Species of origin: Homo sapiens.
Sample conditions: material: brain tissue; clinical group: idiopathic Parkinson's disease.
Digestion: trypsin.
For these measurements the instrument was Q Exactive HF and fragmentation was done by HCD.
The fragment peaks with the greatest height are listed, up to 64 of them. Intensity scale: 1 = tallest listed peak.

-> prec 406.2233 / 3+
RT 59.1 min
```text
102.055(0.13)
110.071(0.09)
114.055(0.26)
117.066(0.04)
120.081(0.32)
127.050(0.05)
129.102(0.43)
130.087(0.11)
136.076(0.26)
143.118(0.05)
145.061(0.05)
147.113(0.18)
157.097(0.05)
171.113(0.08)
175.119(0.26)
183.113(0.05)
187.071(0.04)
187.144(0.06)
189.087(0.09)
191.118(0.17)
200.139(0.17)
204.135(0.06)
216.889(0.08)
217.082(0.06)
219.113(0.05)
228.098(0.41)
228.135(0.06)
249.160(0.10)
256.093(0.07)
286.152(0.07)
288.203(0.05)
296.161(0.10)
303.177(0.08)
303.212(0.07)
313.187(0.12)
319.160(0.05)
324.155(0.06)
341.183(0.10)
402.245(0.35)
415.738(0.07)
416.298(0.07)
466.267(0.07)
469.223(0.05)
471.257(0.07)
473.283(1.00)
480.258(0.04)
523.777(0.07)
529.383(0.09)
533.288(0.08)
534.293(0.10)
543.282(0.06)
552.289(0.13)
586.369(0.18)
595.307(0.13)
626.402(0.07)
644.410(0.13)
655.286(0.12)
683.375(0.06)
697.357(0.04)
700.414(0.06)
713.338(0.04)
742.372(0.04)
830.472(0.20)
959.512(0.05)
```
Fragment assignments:
175.119 → y1
303.212 → y2
416.298 → y3
830.472 → y7
415.738 → y7++
959.512 → y8
480.258 → y8++
523.777 → y9++
552.289 → y10++
171.113 → b2
543.282 → b6
200.139 → y3-NH3++
471.257 → y8-H2O++
143.118 → a2
102.055 → E immonium
Top candidate: LGSEGVEEIKR (99%)
Modifications: none
Mass error: +1.8 ppm
Intensity explained: 19%
Backbone bonds with an ion: 8 of 10